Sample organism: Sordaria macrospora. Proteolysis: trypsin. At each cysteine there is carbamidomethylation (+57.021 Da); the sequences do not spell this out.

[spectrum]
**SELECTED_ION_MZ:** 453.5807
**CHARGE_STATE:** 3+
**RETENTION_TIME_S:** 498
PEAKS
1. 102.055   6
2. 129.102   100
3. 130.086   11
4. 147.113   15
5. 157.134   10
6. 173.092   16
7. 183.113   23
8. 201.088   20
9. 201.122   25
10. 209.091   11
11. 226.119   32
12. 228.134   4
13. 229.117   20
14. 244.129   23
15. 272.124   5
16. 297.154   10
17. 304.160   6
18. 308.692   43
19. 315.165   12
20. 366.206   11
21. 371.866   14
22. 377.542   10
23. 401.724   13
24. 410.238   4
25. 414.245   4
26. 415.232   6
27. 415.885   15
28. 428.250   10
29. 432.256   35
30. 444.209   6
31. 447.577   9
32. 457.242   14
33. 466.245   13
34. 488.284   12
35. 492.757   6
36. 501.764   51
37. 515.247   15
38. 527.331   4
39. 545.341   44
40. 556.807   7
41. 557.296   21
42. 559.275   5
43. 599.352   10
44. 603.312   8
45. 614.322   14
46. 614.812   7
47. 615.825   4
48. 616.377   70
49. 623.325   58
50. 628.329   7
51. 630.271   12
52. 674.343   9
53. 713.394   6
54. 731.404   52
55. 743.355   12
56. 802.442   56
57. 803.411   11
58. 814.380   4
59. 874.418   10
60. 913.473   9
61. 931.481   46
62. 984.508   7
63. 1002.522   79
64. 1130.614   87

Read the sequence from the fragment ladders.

Given a precursor m/z of 453.5807 and a charge of 3+, the neutral mass equals 1357.720 Da.

Start at 19.018 (water plus a proton) and follow the y series from the C-terminus:
y1 147.113: +128.095 = K
y3 432.256: +285.143 = a gap that fits E + R, or V + W (order open)
y4 545.341: +113.085 = L/I
y5 616.377: +71.036 = A
y6 731.404: +115.027 = D
y7 802.442: +71.038 = A
y8 931.481: +129.039 = E
y9 1002.522: +71.041 = A
y10 1130.614: +128.092 = K
MH+ - last y ion: 228.11 = a gap that fits D + L/I, or E + V (order open)

Here is the b series, read from the N-terminus and starting from a proton (1.007):
b2 229.117: +228.110 = a gap that fits D + L/I, or E + V, or M + P (order open)
b4 428.250: +199.133 = a gap that fits A + K (order open)
b5 557.296: +129.046 = E
b6 628.329: +71.033 = A
b7 743.355: +115.026 = D

The steps fix [gap 228.110]KAEADAL[gap 285.143]K, where a mass stands for residues that they leave open. Any L could be I.

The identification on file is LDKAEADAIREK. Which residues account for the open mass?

228.110: LD, 228.111 by calculation
285.143: RE, 285.144 by calculation
Peptide mass: 1357.720 Da (calculated).

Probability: 99%
Fragment annotation: 147.113 y1, 432.256 y3, 545.341 y4, 616.377 y5, 308.692 y5^2, 731.404 y6, 366.206 y6^2, 802.442 y7, 401.724 y7^2, 931.481 y8, 466.245 y8^2, 1002.522 y9, 501.764 y9^2, 1130.614 y10, 377.542 y10^3, 623.325 y11^2, 415.885 y11^3, 229.117 b2, 428.250 b4, 557.296 b5, 628.329 b6, 743.355 b7, 129.102 y1-18, 130.086 y1-17, 414.245 y3-18, 415.232 y3-17, 527.331 y4-18, 599.352 y5-17, 713.394 y6-18, 913.473 y8-18, 457.242 y8-18^2, 984.508 y9-18, 492.757 y9-18^2, 556.807 y10-18^2, 614.322 y11-18^2, 614.812 y11-17^2, 410.238 b4-18, 201.122 a2, 447.577 parent-18^3, 173.092 internal AE-28, 201.088 internal AE, 244.129 internal DK, 272.124 internal AEA, 315.165 internal DKA, 444.209 internal DKAE, 102.055 imm. E